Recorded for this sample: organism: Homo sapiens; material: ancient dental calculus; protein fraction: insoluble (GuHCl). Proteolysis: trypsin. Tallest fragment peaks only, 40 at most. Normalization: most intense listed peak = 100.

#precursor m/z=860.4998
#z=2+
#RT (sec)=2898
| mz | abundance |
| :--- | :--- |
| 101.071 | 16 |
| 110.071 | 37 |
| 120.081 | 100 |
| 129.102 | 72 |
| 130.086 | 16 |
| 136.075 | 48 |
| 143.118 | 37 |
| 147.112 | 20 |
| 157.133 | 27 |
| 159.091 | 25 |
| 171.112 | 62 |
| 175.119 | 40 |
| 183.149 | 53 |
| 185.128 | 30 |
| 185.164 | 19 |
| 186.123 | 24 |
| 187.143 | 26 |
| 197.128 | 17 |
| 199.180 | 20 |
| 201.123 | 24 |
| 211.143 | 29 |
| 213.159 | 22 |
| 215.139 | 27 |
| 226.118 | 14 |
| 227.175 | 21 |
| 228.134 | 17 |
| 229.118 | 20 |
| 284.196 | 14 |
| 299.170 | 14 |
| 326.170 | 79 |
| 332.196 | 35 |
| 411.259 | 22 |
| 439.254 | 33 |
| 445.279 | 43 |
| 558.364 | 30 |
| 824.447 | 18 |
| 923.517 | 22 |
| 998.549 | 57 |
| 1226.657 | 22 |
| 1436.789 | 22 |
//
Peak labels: 998.549 -> y10, 1226.657 -> y12 +DI, 1436.789 -> y14 +PL, 171.112 -> b2 +VA, 284.196 -> b3 +L, 143.118 -> a2
Sequence: VALPLDIPVEAELGKVG
ID confidence: likely
Neutral mass: 1718.985 Da